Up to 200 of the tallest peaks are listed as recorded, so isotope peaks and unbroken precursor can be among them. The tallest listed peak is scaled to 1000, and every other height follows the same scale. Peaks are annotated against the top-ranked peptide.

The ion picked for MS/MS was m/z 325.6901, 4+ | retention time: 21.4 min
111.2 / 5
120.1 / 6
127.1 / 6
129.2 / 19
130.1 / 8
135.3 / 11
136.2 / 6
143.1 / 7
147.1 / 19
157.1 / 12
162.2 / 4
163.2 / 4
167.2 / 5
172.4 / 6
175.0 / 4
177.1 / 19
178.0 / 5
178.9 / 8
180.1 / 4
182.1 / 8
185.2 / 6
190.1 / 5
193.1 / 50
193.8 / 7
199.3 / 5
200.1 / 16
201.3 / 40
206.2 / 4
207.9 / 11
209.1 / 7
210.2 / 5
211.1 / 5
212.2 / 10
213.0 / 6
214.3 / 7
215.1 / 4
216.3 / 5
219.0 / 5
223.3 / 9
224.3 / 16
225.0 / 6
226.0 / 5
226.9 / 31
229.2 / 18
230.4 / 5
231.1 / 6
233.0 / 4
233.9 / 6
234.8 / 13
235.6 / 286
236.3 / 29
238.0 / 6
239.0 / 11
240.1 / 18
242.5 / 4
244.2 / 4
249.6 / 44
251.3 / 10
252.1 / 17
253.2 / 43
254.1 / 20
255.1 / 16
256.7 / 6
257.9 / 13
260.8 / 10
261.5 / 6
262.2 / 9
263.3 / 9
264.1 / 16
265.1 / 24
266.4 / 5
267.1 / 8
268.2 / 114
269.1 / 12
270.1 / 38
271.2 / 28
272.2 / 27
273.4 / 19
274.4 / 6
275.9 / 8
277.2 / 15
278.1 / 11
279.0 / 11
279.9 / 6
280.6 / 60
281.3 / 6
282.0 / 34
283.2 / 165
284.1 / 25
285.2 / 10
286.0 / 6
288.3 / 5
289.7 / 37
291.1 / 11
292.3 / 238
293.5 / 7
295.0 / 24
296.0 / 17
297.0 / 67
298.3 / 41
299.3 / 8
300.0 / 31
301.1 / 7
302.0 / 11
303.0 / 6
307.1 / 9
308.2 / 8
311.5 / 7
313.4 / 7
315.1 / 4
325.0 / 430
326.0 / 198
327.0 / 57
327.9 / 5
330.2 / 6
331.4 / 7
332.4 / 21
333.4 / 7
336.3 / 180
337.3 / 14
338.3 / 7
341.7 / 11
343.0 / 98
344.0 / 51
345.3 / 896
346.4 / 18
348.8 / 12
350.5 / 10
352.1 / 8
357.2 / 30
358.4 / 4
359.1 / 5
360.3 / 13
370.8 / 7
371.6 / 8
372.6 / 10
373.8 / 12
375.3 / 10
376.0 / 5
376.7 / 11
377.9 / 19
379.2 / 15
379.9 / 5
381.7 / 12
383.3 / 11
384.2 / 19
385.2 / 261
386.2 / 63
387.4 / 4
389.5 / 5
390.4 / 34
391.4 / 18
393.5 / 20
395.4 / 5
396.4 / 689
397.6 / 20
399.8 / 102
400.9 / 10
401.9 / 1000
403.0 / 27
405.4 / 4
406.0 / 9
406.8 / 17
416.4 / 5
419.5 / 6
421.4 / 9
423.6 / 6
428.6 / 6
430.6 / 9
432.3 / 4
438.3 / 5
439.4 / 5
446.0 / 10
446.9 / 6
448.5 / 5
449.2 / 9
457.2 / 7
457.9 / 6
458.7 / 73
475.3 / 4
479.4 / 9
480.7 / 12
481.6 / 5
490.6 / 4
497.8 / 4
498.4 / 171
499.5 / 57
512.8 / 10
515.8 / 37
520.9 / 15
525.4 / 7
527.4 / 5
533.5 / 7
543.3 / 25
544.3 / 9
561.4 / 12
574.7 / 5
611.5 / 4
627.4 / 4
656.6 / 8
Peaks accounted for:
253.2  b2-NH3
268.2  y6^3+
270.1  b2
336.3  y5-H2O^2+ or b8-H2O^3+
345.3  y5^2+
357.2  a3
385.2  b3
396.4  y9^3+
401.9  y6^2+
498.4  b4
499.5  b4 13C
515.8  y8^2+
Hits: {"IRDLLERQEK": 0.99}
Chemical formula: C55H98N18O18
Intensity explained: 48%
Cleavages seen: 5 of 9
Precursor neutral mass: 1298.731 Da

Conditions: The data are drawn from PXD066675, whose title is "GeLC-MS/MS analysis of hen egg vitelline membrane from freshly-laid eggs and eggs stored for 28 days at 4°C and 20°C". The sample was obtained from Gallus gallus. Recorded for this sample: strain: Lohmann Tradition laying hens; material: egg vitelline membrane; time: 28 days storage; treatment: storage at 20 °C. The protease here was trypsin. Acquisition instrument: LTQ Orbitrap Velos. Expect fragment mass errors of up to 0.5 m/z.